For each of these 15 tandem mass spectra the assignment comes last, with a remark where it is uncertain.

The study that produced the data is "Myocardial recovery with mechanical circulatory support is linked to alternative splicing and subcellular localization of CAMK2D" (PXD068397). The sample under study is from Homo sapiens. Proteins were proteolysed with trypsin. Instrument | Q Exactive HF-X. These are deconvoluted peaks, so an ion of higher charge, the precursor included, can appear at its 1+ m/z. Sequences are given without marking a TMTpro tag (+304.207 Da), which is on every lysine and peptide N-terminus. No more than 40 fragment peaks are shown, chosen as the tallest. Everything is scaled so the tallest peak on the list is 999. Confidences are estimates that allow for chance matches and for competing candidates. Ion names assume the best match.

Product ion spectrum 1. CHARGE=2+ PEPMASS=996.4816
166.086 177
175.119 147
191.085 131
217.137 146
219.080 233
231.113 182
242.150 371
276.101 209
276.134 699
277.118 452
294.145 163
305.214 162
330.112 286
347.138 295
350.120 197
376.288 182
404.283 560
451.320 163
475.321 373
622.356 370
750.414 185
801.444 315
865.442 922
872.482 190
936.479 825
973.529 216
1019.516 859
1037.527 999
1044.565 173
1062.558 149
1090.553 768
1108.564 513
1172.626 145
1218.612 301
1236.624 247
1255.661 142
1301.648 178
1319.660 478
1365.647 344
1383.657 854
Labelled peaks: -
Possible identities: not identified

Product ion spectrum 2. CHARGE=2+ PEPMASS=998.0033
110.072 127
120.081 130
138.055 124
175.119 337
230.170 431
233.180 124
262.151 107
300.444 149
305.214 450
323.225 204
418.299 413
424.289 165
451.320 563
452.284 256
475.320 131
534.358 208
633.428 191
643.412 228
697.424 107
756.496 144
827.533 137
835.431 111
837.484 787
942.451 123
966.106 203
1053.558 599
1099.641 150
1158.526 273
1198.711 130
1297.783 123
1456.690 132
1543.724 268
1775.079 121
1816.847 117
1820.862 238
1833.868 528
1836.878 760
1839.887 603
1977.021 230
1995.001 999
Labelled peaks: -
Possible identities: none found

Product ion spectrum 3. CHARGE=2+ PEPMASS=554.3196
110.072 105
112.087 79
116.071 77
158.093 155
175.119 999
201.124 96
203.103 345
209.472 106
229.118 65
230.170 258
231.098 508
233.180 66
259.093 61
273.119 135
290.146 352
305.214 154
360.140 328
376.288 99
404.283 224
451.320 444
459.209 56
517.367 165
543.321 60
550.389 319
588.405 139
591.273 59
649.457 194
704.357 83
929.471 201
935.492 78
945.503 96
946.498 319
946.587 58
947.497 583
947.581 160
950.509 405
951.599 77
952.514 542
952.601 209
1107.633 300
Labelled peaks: 175.119 (y_1 +R) | 290.146 (y_2 +D) | 591.273 (y_5 +ATE) | 704.357 (y_6 +L) | 404.283 (b_1 +V) | 517.367 (b_2 +L) | 588.405 (b_3 +A) | 158.093 (y_1-NH3) | 273.119 (y_2-NH3) | 376.288 (a_1) | 1107.633 (parent) | 112.087 (imm R-NH3) | 305.214 (intact tag)
Possible identities:
1. VLATEDR, fair, 75%

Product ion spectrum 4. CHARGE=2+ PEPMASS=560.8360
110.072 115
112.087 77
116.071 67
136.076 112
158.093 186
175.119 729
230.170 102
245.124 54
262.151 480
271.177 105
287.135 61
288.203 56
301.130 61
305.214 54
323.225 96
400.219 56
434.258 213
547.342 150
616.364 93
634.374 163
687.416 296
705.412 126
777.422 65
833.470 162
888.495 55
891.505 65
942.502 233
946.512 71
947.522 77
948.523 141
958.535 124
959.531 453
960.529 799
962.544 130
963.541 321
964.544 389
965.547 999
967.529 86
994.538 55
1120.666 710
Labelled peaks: 175.119 (y_1 +R) | 288.203 (y_2 +I) | 687.416 (y_6) | 434.258 (b_1 +E) | 547.342 (b_2 +I) | 634.374 (b_3 +S) | 705.412 (b_4 +A) | 833.470 (b_5 +Q) | 158.093 (y_1-NH3) | 271.177 (y_2-NH3) | 616.364 (b_3-H2O) | 1120.666 (parent) | 287.135 (SAQ internal) | 400.219 (ISAQ internal) | 112.087 (imm R-NH3) | 305.214 (intact tag)
Possible identities:
1. EISAQIR, fair, 75%
2. ELSAQIR, speculative, 15%
Mass alone cannot separate the I and L versions.

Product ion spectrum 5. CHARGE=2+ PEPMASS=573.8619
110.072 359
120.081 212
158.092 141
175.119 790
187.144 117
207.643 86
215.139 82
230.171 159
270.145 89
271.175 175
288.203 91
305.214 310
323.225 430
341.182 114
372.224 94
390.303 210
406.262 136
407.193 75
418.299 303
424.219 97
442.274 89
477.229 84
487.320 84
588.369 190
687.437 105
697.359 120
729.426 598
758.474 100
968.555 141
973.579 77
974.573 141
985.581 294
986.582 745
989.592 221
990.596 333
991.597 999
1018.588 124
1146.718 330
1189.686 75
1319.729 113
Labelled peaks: -
Possible identities: no peptide assigned

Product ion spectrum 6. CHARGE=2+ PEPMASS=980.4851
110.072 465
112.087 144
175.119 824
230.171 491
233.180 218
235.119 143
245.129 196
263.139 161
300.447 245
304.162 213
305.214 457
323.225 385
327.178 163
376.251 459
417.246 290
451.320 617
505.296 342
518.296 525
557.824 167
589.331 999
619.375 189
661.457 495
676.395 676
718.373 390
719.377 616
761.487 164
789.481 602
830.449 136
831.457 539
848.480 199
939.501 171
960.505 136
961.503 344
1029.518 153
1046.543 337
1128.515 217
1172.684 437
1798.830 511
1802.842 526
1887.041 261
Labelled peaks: -
Possible identities: none found

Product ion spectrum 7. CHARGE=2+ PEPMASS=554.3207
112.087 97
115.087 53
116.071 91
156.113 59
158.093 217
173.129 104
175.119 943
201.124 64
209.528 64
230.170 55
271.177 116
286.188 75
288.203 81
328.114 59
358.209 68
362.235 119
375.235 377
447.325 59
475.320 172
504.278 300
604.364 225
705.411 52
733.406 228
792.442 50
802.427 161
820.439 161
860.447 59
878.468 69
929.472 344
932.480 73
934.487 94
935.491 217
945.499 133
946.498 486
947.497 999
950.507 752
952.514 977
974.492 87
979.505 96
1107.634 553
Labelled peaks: 175.119 (y_1 +R) | 288.203 (y_2 +L) | 375.235 (y_3 +S) | 504.278 (y_4 +E) | 362.235 (b_1 +G) | 475.320 (b_2 +I) | 604.364 (b_3 +E) | 733.406 (b_4 +E) | 820.439 (b_5 +S) | 158.093 (y_1-NH3) | 271.177 (y_2-NH3) | 358.209 (y_3-NH3) | 802.427 (b_5-H2O) | 447.325 (a_2) | 705.411 (a_4) | 792.442 (a_5) | 1107.634 (parent) | 112.087 (imm R-NH3)
Possible identities:
1. GIEESLR, good, 90%

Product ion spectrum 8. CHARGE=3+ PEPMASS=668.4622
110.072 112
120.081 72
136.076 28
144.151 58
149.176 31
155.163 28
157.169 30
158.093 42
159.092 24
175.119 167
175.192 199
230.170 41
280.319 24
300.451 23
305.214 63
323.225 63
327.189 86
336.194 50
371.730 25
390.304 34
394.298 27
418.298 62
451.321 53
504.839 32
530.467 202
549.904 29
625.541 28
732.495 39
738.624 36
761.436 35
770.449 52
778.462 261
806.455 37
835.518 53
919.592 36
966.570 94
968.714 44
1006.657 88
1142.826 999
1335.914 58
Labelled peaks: -
Possible identities: none found

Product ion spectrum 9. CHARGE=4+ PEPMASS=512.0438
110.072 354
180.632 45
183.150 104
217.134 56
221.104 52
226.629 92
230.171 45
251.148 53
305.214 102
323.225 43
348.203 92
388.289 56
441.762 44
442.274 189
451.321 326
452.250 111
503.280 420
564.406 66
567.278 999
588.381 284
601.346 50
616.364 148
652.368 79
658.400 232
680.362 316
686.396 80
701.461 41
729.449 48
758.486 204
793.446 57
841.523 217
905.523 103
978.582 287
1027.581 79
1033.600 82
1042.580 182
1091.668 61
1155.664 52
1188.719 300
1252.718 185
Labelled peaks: 451.321 (y_1 +K) | 588.381 (y_2 +H) | 701.461 (y_3 +L) | 758.486 (y_4 +G) | 905.523 (y_5 +M[+15.9949]) | 1042.580 (y_6 +H) | 1155.664 (y_7 +L) | 1252.718 (y_8 +P) | 452.250 (b_1 +M[+15.9949]) | 567.278 (b_2 +D) | 680.362 (b_3 +L) | 793.446 (b_4 +L) | 841.523 (y_5-CH4SO) | 978.582 (y_6-CH4SO) | 1091.668 (y_7-CH4SO) | 1188.719 (y_8-CH4SO) | 503.280 (b_2-CH4SO) | 616.364 (b_3-CH4SO) | 729.449 (b_4-CH4SO) | 652.368 (a_3) | 251.148 (LH internal) | 348.203 (PLH internal) | 110.072 (imm H) | 305.214 (intact tag)
Possible identities:
1. M[+15.9949]DLLPLHM[+15.9949]GLHK, firm, 99%

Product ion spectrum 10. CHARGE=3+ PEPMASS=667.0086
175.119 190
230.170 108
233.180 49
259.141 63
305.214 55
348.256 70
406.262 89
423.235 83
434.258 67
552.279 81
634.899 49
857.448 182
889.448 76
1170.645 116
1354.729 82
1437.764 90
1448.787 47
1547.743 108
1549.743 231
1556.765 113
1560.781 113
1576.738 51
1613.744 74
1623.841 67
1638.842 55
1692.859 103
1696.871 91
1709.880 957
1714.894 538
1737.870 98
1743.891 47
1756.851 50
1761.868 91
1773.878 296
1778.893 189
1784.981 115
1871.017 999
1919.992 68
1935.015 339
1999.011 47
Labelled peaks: 175.119 (y_1 +R) | 423.235 (y_3 +FT) | 552.279 (y_4 +E) | 434.258 (b_1 +E) | 259.141 (y_2-NH3) | 1354.729 (y_9-CH4SO) | 1547.743 (y_10-H2O) | 406.262 (a_1) | 1999.011 (parent) | 305.214 (intact tag)
Possible identities:
1. EM[+15.9949]ASM[+15.9949]KEEFTR, good, 90%

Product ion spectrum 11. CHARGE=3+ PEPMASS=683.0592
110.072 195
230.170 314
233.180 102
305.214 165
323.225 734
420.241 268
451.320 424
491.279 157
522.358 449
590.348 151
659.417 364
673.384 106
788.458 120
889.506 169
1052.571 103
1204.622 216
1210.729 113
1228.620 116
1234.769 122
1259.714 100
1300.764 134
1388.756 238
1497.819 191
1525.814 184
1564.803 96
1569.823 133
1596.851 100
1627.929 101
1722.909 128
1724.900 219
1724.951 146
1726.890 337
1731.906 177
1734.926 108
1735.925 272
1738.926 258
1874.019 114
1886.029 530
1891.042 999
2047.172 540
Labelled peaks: 451.320 (y_1 +K) | 522.358 (y_2 +A) | 659.417 (y_3 +H) | 788.458 (y_4 +E) | 1259.714 (b_9) | 1388.756 (b_10 +E) | 1525.814 (b_11 +H) | 1596.851 (b_12 +A) | 1497.819 (a_11) | 2047.172 (parent) | 110.072 (imm H) | 305.214 (intact tag)
Possible identities:
1. LLEQGTLAEEHAK, good, 90%

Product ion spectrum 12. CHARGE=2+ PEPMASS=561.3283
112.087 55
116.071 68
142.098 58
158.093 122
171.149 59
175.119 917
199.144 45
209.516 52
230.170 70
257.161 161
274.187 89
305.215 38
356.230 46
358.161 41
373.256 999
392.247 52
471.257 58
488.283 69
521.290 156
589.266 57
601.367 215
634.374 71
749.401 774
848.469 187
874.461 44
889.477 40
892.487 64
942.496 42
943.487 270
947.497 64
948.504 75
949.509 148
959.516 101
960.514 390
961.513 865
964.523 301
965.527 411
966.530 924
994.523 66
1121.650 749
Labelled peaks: 175.119 (y_1 +R) | 274.187 (y_2 +V) | 373.256 (y_3 +V) | 488.283 (y_4 +D) | 601.367 (y_5 +L) | 392.247 (b_1 +S) | 521.290 (b_2 +E) | 634.374 (b_3 +L) | 749.401 (b_4 +D) | 848.469 (b_5 +V) | 158.093 (y_1-NH3) | 257.161 (y_2-NH3) | 356.230 (y_3-NH3) | 471.257 (y_4-NH3) | 1121.650 (parent) | 171.149 (VV-CO internal) | 199.144 (VV internal) | 358.161 (ELD internal) | 112.087 (imm R-NH3) | 305.215 (intact tag)
Possible identities:
1. SELDVVR, good, 90%

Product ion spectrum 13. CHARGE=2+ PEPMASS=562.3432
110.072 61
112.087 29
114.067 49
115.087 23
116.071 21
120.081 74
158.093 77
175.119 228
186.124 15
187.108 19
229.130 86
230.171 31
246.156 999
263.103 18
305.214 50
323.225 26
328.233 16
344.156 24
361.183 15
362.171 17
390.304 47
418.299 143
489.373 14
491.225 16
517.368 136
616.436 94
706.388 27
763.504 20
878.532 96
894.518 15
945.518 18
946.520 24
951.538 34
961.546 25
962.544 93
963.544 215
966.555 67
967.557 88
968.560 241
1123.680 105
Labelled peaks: 175.119 (y_1 +R) | 246.156 (y_2 +A) | 361.183 (y_3 +D) | 706.388 (y_6 +VVF) | 418.299 (b_1 +L) | 517.368 (b_2 +V) | 616.436 (b_3 +V) | 763.504 (b_4 +F) | 878.532 (b_5 +D) | 158.093 (y_1-NH3) | 229.130 (y_2-NH3) | 344.156 (y_3-NH3) | 491.225 (y_4-NH3) | 390.304 (a_1) | 489.373 (a_2) | 1123.680 (parent) | 263.103 (FD internal) | 362.171 (VFD internal) | 112.087 (imm R-NH3) | 120.081 (imm F) | 305.214 (intact tag)
Possible identities:
1. LVVFDAR, good, 85%

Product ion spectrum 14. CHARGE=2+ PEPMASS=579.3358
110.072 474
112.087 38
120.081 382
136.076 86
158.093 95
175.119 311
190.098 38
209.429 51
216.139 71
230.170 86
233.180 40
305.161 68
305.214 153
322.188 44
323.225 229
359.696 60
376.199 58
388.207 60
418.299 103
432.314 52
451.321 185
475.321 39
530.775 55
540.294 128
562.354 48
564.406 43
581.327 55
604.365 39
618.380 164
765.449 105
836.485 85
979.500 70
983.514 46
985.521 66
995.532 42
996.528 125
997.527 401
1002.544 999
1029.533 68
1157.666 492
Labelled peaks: -
Possible identities: none found

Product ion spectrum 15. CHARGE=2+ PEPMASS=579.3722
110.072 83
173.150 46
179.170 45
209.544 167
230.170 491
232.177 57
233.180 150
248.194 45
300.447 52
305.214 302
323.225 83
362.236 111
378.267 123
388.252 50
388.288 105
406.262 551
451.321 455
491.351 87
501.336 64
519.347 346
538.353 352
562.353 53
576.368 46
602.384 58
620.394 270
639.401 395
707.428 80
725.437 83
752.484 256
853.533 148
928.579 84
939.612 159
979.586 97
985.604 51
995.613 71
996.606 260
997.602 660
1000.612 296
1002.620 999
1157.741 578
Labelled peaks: -
Possible identities: unassigned